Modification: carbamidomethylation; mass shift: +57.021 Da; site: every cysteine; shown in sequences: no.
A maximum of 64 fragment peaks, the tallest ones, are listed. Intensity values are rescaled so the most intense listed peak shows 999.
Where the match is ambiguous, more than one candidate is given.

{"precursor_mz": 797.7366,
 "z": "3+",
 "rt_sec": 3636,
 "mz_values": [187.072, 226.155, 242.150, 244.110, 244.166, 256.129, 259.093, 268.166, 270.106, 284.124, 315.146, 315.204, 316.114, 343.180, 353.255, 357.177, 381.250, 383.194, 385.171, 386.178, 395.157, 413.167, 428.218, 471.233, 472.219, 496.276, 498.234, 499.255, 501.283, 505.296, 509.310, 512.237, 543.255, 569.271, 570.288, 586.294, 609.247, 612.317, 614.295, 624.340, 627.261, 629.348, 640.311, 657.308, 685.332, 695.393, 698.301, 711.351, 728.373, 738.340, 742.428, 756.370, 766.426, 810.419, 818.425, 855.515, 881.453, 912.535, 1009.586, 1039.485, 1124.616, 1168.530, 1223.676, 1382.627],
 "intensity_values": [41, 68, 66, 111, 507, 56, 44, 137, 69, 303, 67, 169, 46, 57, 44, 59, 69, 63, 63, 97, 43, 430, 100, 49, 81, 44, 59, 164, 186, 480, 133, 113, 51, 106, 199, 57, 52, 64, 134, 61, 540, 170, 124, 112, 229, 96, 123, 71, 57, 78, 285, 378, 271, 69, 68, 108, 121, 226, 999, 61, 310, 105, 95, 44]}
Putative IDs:
1. WGVEAAAAPGEEVDPGLLQWAPK (prob. 0.99)
Mods: none
Mass error: -1.1 ppm
Matched intensity: 76%
Backbone bonds with an ion: 18 of 22
From protein: Large ribosomal subunit protein mL44 (FUG_LOCUS511907, A0A2H3HRB0)
Observed mass: 2390.188 Da
Fragment assignments: 187.072 -> internal GE; 226.155 -> y2-18; 242.150 -> internal LQ; 244.110 -> b2; 244.166 -> y2; 259.093 -> internal EE; 268.166 -> internal PGL; 284.124 -> internal PGE; 315.146 -> internal QW; 315.204 -> y3; 316.114 -> internal GEE; 343.180 -> b3; 357.177 -> internal GVEA; 381.250 -> internal PGLL; 383.194 -> internal DPGL; 413.167 -> internal PGEE; 472.219 -> b4; 501.283 -> y4; 505.296 -> y9^2; 509.310 -> internal PGLLQ; 512.237 -> internal PGEEV; 543.255 -> b5; 612.317 -> y5-17; 614.295 -> b6; 627.261 -> internal PGEEVD; 629.348 -> y5; 685.332 -> b7; 695.393 -> internal PGLLQW; 728.373 -> a8; 742.428 -> y6; 756.370 -> b8; 818.425 -> y15^2; 855.515 -> y7; 912.535 -> y8; 1009.586 -> y9; 1039.485 -> b11; 1124.616 -> y10; 1168.530 -> b12; 1223.676 -> y11; 1382.627 -> b14

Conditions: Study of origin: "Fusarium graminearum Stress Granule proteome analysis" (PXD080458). organism=Fusarium graminearum. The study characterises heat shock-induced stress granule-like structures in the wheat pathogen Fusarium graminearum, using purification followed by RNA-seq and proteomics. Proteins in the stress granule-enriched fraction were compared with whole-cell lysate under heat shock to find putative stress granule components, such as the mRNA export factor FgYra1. Stress granule-enriched fraction separated by SDS-PAGE; bands excised and trypsin digested; EASY-nLC-1000 with PepMap C18, 90 min gradient; Q Exactive, positive mode, data-dependent top-10 HCD. Proteolytic enzyme: trypsin. Data acquired on Q Exactive.